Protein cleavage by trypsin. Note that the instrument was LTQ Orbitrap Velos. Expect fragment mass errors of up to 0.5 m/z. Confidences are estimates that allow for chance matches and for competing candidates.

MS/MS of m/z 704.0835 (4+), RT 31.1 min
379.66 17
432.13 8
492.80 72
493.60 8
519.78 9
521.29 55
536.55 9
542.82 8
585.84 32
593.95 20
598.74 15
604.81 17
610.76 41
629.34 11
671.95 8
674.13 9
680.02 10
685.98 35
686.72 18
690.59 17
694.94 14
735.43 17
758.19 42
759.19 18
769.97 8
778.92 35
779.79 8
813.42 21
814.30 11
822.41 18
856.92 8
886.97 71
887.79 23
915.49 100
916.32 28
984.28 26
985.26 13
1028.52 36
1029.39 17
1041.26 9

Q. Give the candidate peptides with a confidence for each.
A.
- HIVERPYSGFPDASSEGPEPTQGEAR [99%]

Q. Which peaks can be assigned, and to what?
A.
432.13: y4
758.19: y7
379.66: y7^2
984.28: y9
492.80: y9^2
521.29: y10^2
585.84: y11^2
629.34: y12^2
593.95: b10^2
735.43: b13^2
778.92: b14^2
822.41: b15^2
886.97: b16^2
915.49: b17^2
610.76: b17^3
1028.52: b19^2
685.98: b19^3
856.92: b24^3
1041.26: y10 or y20^2
759.19: y7 iso1
985.26: y9 iso1

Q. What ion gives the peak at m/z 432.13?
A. That's y4 at m/z 432.13, in other words the last 4 residues (GEAR), charge 1+.

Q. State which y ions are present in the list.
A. y4, y7, y9, y10, y11 and y12.

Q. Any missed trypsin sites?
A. No.